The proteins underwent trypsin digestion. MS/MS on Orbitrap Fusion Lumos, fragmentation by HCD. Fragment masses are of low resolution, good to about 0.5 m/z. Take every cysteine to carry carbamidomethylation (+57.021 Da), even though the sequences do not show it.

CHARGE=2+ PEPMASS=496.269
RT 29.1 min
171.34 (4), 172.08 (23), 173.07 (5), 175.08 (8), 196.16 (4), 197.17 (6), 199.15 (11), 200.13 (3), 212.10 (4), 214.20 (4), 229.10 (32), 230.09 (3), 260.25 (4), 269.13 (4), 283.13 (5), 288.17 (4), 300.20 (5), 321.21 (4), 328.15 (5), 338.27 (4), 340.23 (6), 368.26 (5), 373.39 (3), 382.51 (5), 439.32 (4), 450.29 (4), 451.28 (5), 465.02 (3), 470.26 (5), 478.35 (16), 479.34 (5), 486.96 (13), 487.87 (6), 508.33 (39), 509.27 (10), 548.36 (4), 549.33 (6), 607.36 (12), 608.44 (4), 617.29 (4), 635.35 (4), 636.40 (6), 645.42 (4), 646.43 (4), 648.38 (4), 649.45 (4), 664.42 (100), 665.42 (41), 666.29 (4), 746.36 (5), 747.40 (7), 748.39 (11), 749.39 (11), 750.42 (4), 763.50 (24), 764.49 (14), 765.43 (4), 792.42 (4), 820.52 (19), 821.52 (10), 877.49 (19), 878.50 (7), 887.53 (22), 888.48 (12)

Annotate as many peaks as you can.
{"y6+": 664.42, "y6+ isotope": 665.42, "y4+": 508.33, "b3+": 229.10, "y7+": 763.50, "b2+": 172.08, "y8+": 820.52, "y9+": 877.49, "y7+ isotope": 764.49, "y5+": 607.36, "y4+ isotope": 509.27, "y8+ isotope": 821.52, "y1+": 175.08, "y9+ isotope": 878.50, "b8-H2O+": 636.40, "a4+": 300.20, "b5-NH3+": 368.26, "b4+": 328.15, "y3+": 451.28, "y2+": 338.27, "b3-NH3+": 212.10, "y2-NH3+": 321.21, "y5+ isotope": 608.44}

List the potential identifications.
NGGVGVGLYR (confidence 99%)

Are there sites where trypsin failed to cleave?
None were missed.

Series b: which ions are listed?
b2, b3 and b4.

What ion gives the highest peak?
That peak, m/z 664.42, is y6+: the last 6 residues (GVGLYR), charge 1+.

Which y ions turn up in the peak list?
y1, y2, y3, y4, y5, y6, y7, y8 and y9.